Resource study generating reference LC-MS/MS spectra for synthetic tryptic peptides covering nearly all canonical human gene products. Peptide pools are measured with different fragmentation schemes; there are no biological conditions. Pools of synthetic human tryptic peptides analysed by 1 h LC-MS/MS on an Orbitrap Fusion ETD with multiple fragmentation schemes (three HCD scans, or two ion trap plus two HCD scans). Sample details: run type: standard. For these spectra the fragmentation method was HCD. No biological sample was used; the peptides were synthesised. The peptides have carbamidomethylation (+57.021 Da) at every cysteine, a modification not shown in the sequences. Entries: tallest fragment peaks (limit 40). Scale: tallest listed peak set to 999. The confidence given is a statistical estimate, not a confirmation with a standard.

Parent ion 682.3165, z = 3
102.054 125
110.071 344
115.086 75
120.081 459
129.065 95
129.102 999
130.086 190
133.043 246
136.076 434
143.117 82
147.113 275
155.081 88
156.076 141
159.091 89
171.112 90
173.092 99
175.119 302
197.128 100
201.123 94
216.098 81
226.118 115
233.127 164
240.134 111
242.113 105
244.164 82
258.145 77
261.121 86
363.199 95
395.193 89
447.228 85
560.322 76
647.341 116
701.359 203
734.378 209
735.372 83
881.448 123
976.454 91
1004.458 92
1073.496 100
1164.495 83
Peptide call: RLTSQDSSECFSSLSQGR 0.90
PTMs: only the fixed ones
Observed mass: 2043.928 Da
Order taken from the database: R1-D6, S7-E9, S15-G17
Fragment annotation:
102.054 125 imm(E)
110.071 344 ?
115.086 75 ?
120.081 459 imm(F)
129.065 95 ?
129.102 999 ?
130.086 190 ?
133.043 246 imm(C(cam))
136.076 434 ?
143.117 82 ?
147.113 275 ?
155.081 88 ?
156.076 141 ?
159.091 89 ?
171.112 90 ?
173.092 99 ?
175.119 302 y1
197.128 100 ?
201.123 94 ?
216.098 81 ?
226.118 115 ?
233.127 164 ?
240.134 111 ?
242.113 105 ?
244.164 82 ?
258.145 77 ?
261.121 86 ?
363.199 95 ?
395.193 89 ?
447.228 85 y4
560.322 76 y5
647.341 116 y6
701.359 203 b6
734.378 209 y7
735.372 83 ?
881.448 123 y8
976.454 91 ?
1004.458 92 b9
1073.496 100 ?
1164.495 83 b10